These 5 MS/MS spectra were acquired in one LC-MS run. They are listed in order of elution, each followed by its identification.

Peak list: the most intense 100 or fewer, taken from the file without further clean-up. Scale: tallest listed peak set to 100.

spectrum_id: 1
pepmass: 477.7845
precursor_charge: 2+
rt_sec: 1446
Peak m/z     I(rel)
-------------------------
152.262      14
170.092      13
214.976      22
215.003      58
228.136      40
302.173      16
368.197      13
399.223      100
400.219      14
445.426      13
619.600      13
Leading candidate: VQVTKPPVS
Conf.: high
Other contenders: none found
Ion assignments: 228.136 (b2), 302.173 (y3), 399.223 (y4)

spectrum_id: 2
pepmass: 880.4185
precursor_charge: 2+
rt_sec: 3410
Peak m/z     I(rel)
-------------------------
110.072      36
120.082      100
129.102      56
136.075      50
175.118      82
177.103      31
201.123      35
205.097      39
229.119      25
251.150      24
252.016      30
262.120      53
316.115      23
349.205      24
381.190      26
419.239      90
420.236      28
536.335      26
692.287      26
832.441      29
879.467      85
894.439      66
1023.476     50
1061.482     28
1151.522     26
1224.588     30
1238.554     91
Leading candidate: GFGFLSQEGGEDVYVR
Conf.: high
Other contenders: none found
Ion assignments: 120.082 (imm. F), 136.075 (imm. Y), 175.118 (y1), 177.103 (a2), 201.123 (internal-LS), 205.097 (b2), 262.120 (b3), 419.239 (y3-H2O), 894.439 (y8), 1023.476 (y9), 1151.522 (y10), 1238.554 (y11)

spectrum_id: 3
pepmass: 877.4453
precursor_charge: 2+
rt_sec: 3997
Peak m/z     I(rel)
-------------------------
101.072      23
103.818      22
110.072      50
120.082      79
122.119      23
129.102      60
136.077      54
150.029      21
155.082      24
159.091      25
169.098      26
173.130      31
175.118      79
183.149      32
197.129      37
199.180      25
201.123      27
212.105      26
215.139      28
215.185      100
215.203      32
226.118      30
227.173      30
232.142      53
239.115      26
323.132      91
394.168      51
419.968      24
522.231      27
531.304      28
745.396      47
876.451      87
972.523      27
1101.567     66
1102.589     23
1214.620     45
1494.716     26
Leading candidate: EPNAQIEQVVDLWGR
Conf.: high
Other contenders: none found
Ion assignments: 101.072 (imm. Q), 159.091 (imm. W), 175.118 (y1), 232.142 (y2), 323.132 (b3-H2O), 394.168 (b4-H2O), 522.231 (b5-H2O), 531.304 (y4), 745.396 (y6), 972.523 (y8), 1101.567 (y9)

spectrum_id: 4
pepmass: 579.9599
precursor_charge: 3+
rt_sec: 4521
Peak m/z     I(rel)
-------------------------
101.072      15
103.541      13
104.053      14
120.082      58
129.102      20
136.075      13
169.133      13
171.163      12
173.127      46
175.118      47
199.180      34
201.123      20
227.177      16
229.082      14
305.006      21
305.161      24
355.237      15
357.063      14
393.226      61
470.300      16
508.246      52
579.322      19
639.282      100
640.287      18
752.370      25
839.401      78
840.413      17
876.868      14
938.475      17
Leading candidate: LLQMGDAAVSLMDAFR
Conf.: very high
Other contenders: none found
Ion assignments: 101.072 (imm. Q), 104.053 (imm. M), 120.082 (imm. F), 173.127 (internal-SL-CO), 175.118 (y1), 199.180 (a2), 201.123 (internal-SL), 227.177 (b2), 305.161 (y2-NH3), 355.237 (b3), 393.226 (y3), 508.246 (y4), 639.282 (y5), 640.287 (y5 isotope), 752.370 (y6), 839.401 (y7), 938.475 (y8)

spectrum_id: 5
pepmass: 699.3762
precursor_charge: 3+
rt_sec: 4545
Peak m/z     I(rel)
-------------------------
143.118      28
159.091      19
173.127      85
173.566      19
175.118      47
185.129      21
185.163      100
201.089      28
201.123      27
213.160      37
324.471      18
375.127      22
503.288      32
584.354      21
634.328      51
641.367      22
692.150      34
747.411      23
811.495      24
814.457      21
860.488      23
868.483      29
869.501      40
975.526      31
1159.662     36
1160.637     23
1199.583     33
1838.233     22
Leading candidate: VLSGLDSHQAIDLLMSQLR
Conf.: high
Other contenders: none found
Ion assignments: 173.127 (internal-LS-CO), 175.118 (y1), 185.129 (internal-AI), 185.163 (a2), 201.123 (internal-LS), 213.160 (b2), 503.288 (y4), 634.328 (y5), 747.411 (y6), 860.488 (y7), 975.526 (y8), 1159.662 (y10)

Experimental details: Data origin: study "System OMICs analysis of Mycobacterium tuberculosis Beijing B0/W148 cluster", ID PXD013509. The analysed material came from Mycobacterium tuberculosis. Proteogenomic and multi-omics characterisation of Mycobacterium tuberculosis strain RUS_B0, a representative of the Beijing B0/W148 cluster, compared with reference strain H37Rv. Label-free proteomics of cultured cells was combined with genome and RNA-seq data to find expression differences, correct gene start sites and identify new genes; the H37Rv proteome came from a separate dataset. Cells grown statically in Middlebrook 7H9 with OADC, bead-beating lysis, SDS/DTT, 1D SDS-PAGE, in-gel trypsin digestion (fractionated or total load), C18 cleanup; nano-LC C18 with Q Exactive HF, data-dependent top-25 HCD. Recorded for this sample: material: cells; medium: Middlebrook 7H9 with OADC; extract: whole-cell lysate, in-gel trypsin digest. The protein sample was treated with trypsin for digestion.